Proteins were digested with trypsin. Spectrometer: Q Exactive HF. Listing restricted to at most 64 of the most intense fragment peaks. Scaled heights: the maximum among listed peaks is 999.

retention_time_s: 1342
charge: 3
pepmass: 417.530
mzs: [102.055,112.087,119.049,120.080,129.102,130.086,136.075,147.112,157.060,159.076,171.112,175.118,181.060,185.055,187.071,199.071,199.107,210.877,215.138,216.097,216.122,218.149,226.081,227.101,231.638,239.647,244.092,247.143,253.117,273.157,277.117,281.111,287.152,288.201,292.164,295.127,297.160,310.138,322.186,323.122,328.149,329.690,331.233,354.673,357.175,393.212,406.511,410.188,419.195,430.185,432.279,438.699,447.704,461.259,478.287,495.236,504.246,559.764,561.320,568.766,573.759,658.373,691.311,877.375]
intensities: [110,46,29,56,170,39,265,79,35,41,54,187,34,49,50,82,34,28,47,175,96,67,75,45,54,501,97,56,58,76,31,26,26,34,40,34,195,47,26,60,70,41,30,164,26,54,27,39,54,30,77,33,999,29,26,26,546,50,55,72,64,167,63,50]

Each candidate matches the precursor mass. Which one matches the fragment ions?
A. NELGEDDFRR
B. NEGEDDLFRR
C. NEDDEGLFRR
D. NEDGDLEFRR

A, sequence NELGEDDFRR.

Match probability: 0.99
Peak identities: 102.055 imm E, 112.087 imm R-NH3, 120.080 imm F, 159.076 internal GE-CO, 171.112 internal LG, 175.118 y1, 187.071 internal GE, 216.097 a2, 226.081 b2-H2O, 239.647 y3++, 244.092 b2, 297.160 y4++, 354.673 y5++, 357.175 b3, 410.188 y6-H2O++, 419.195 y6++, 438.699 y7-H2O++, 447.704 y7++, 461.259 y3-NH3, 478.287 y3, 495.236 y8-H2O++, 504.246 y8++, 559.764 y9-H2O++, 568.766 y9++, 691.311 y5-NH3, 877.375 y7-NH3